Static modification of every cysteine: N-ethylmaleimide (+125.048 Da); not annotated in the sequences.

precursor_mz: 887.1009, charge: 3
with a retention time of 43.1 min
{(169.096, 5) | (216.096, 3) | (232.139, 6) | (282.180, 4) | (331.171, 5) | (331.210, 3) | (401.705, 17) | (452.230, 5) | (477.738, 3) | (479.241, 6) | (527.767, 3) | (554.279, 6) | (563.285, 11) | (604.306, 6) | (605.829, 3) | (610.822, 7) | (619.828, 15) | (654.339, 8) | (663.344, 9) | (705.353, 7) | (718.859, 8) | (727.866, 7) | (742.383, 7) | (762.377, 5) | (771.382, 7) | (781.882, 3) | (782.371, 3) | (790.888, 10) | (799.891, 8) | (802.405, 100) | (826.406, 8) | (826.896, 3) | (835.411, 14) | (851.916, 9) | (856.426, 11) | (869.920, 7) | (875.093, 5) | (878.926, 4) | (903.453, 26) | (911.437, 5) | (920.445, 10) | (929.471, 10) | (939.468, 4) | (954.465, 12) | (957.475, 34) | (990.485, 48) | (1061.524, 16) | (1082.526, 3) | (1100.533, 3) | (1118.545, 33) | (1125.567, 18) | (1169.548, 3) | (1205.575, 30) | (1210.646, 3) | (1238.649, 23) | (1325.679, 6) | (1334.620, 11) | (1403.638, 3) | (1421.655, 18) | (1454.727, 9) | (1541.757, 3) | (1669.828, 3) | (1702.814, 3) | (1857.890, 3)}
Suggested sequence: SSRPGSGINTPALSESGASTPTGSEVGR
ID confidence: firm
Other possibilities: nothing close
Molecular formula: C107H179N35O44; Calculated monoisotopic mass: 2658.2845 Da; Explained intensity: 92%; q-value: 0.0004; Stretches of unproven order: S1-R3, P4-I8, G23-S24, G27-R28
What each peak is:
{(169.096, 5) int(PA) | (216.096, 3) int(NT) | (232.139, 6) y2 | (282.180, 4) int(PAL) | (331.171, 5) b3 | (331.210, 3) y3 | (401.705, 17) y8^2+ | (452.230, 5) y9^2+ | (477.738, 3) ? | (479.241, 6) b10^2+ | (527.767, 3) b11^2+ | (554.279, 6) ? | (563.285, 11) b12^2+ | (604.306, 6) y6 | (605.829, 3) ? | (610.822, 7) b13-18^2+ | (619.828, 15) b13^2+ | (654.339, 8) b14-18^2+ | (663.344, 9) b14^2+ | (705.353, 7) y7 | (718.859, 8) b15-18^2+ | (727.866, 7) b15^2+ | (742.383, 7) b8 | (762.377, 5) b16-18^2+ | (771.382, 7) b16^2+ | (781.882, 3) ? | (782.371, 3) ? | (790.888, 10) b17-18^2+ | (799.891, 8) b17^2+ | (802.405, 100) y8 | (826.406, 8) b18-18^2+ | (826.896, 3) b18-17^2+ | (835.411, 14) b18^2+ | (851.916, 9) y18^2+ | (856.426, 11) b9 | (869.920, 7) b19-18^2+ | (875.093, 5) ? | (878.926, 4) b19^2+ | (903.453, 26) y9 | (911.437, 5) ? | (920.445, 10) b20-18^2+ | (929.471, 10) ? | (939.468, 4) b10-18 | (954.465, 12) ? | (957.475, 34) b10 | (990.485, 48) y10 | (1061.524, 16) y11 | (1082.526, 3) ? | (1100.533, 3) b24^2+ | (1118.545, 33) y12 | (1125.567, 18) b12 | (1169.548, 3) ? | (1205.575, 30) y13 | (1210.646, 3) a13 | (1238.649, 23) b13 | (1325.679, 6) b14 | (1334.620, 11) y14 | (1403.638, 3) y15-18 | (1421.655, 18) y15 | (1454.727, 9) b15 | (1541.757, 3) b16 | (1669.828, 3) b18 | (1702.814, 3) y18 | (1857.890, 3) b20}

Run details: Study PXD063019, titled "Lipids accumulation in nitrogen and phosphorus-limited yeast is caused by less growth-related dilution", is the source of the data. The study covers Yarrowia lipolytica and Rhodotorula toruloides. Recorded for this sample: strain: IFO0880; material: cells; method: label-free data-dependent acquisition, Orbitrap Fusion Lumos. Protease used: trypsin. These are HCD spectra.